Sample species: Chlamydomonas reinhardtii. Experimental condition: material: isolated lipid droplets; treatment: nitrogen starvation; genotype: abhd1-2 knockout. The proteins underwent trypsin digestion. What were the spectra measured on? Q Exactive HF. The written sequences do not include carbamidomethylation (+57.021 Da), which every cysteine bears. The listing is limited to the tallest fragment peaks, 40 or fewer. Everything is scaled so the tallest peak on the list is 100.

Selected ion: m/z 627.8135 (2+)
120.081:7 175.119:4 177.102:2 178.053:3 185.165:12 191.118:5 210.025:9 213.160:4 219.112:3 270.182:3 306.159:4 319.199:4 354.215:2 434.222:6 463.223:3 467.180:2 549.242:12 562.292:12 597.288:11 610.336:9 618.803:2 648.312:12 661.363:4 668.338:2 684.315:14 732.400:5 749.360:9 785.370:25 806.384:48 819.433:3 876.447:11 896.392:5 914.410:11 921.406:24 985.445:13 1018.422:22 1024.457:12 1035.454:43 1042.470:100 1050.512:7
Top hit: VLGAETSYDTAK, 0.99
Modifications: none; Calculated monoisotopic mass: 1253.6139 Da; Mass error: -1.2 ppm; Share of listed intensity explained: 46%; Protein: Uncharacterized protein (CHLRE_05g241950v5, A8I528); Organism: Chlamydomonas reinhardtii; Precursor neutral mass: 1253.612 Da
Peak labels: 185.165 (a2), 213.160 (b2), 270.182 (b3), 319.199 (y3), 434.222 (y4), 467.180 (internal TSYD), 597.288 (y5), 618.803 (p-H2O^2), 684.315 (y6), 785.370 (y7), 896.392 (y8-H2O), 914.410 (y8), 985.445 (y9), 1024.457 (y10-H2O), 1042.470 (y10)